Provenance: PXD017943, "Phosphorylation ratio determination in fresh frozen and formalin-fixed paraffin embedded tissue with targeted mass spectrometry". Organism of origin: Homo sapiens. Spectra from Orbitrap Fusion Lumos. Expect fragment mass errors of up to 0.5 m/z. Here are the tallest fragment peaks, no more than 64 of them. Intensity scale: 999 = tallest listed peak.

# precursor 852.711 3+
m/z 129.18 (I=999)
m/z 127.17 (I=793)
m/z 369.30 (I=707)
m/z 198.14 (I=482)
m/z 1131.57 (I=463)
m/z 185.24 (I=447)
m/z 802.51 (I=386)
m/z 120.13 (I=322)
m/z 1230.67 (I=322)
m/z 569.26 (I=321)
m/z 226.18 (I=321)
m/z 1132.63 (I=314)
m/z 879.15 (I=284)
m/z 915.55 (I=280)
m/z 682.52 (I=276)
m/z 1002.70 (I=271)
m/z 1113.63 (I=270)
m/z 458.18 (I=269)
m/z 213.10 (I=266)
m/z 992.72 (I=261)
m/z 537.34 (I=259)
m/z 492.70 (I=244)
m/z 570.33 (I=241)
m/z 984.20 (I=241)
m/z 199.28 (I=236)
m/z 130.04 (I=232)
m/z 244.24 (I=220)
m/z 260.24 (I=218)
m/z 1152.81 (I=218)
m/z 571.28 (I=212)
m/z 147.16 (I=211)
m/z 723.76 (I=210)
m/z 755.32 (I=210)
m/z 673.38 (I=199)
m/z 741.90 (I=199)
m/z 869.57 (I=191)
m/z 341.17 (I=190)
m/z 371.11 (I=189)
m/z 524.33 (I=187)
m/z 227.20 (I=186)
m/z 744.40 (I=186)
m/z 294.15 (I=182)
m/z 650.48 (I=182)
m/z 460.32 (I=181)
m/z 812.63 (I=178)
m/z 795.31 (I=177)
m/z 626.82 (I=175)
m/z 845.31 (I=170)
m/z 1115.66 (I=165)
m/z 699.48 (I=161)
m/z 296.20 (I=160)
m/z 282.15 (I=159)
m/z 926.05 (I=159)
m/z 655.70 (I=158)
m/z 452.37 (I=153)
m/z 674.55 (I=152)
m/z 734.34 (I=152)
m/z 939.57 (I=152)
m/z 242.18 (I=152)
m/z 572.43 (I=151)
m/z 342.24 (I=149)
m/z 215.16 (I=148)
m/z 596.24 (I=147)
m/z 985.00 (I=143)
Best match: HSGFEDELSEVLENQSS(ph)QAELK
Posterior probability: 0.75
Close rivals: HSGFEDELSEVLENQS(ph)SQAELK (0.25)
Same sequence; the site is what is uncertain.
Species: Homo sapiens; Observed mass: 2555.111 Da
Fragment ions (top candidate): 147.16: y1; 260.24: y2; 460.32: y4; 282.15: b3; 215.16: b4++; 673.38: b6; 802.51: b7; 915.55: b8; 1002.70: b9; 1131.57: b10; 1230.67: b11; 129.18: y1-H2O; 1115.66: y10-H3PO4; 812.63: y14-H2O++; 1113.63: b10-H2O; 120.13: F immonium; 1132.63: b10 13C